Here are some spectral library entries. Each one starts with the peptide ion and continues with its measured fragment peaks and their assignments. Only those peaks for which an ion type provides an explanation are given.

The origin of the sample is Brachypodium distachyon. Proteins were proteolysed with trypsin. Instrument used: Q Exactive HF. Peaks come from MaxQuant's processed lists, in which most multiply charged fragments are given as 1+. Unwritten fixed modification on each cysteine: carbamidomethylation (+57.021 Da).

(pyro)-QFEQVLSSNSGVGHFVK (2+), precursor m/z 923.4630
120.081 3 imm F
129.102 10 y1-H2O
130.086 7 y1-NH3
147.113 14 y1
185.165 2 internal VL-CO
200.139 5 internal QV-CO
213.160 1 internal VL
228.135 3 internal QV
231.113 12 a2
240.098 16 internal EQ-H2O
246.181 3 y2
258.107 65 internal EQ
342.157 4 internal GHF
360.156 4 a3
388.150 52 b3
393.249 10 y3
405.177 25 internal FEQ
441.221 2 internal VGHF
488.213 9 a4
498.195 4 b4-H2O
516.208 100 b4
530.310 5 y4
615.277 62 b5
728.361 8 b6
743.420 7 y7
944.488 8 y9
1031.525 30 y10
1100.543 7 y11-H2O
1118.557 82 y11
1213.628 6 y12-H2O
1231.642 68 y12
1330.713 8 y13
Reliability: confident

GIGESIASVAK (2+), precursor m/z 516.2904
129.102 10 y1-H2O
130.086 5 y1-NH3
141.066 4 internal AS-H2O
143.118 100 a2
147.113 7 y1
157.134 2 internal IA-CO
159.076 5 internal AS
171.113 24 b2
185.128 2 internal IA
187.071 11 internal GE
200.140 2 a3
201.124 2 y2-NH3
218.151 7 y2
228.134 9 b3
240.135 2 internal ASV-H2O
258.147 2 internal ASV
274.103 3 internal GES
317.218 4 y3
329.183 3 a4
339.166 1 b4-H2O
357.178 5 b4
404.252 5 y4
422.238 2 y9-H2O++
475.289 11 y5
507.285 2 precursor-H2O++
588.372 5 y6
675.402 19 y7
804.439 5 y8
843.455 3 y9-H2O
861.467 49 y9
Reliability: confident

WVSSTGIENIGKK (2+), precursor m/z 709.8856
129.102 30 y1-H2O
130.087 3 y1-NH3
147.113 8 y1
159.092 23 imm W
215.139 8 internal IE-CO
243.134 4 internal IE
258.160 97 a2
286.156 23 b2
332.230 7 y3
357.175 3 internal IEN
373.187 7 b3
559.358 5 y5
688.401 6 y6
701.376 7 precursor-NH3++
858.510 17 y8
959.552 10 y9
1046.588 13 y10
1133.616 100 y11
1232.685 8 y12
Reliability: confident

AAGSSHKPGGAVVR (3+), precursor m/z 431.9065
110.072 15 imm H
115.087 61 a2
129.066 2 internal AG
143.082 33 b2
158.093 8 y1-NH3
175.119 10 y1
186.088 3 internal GGA
200.103 4 b3
225.098 9 internal SH
266.160 14 internal HK
274.188 2 y2
328.199 3 y7++
353.196 3 internal SHK
369.151 10 internal GSSH
373.259 3 y3
460.777 3 y9++
501.308 2 y5
558.334 7 y6
655.389 100 y7
783.479 13 y8
1151.624 19 y12
1222.668 4 y13
Reliability: confident

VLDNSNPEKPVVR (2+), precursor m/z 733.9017
175.119 28 y1
185.165 38 a2
213.159 22 b2
317.109 6 internal DNS
328.186 12 b3
355.198 7 internal PEK
470.309 61 y4
598.403 21 y5
643.302 4 b6
684.371 9 y12++
725.386 14 precursor-NH3++
727.441 5 y6
824.499 100 y7
921.510 5 y8-NH3
938.541 22 y8
1025.569 15 y9
1139.618 23 y10
1237.615 9 y11-NH3
1254.643 47 y11
Reliability: confident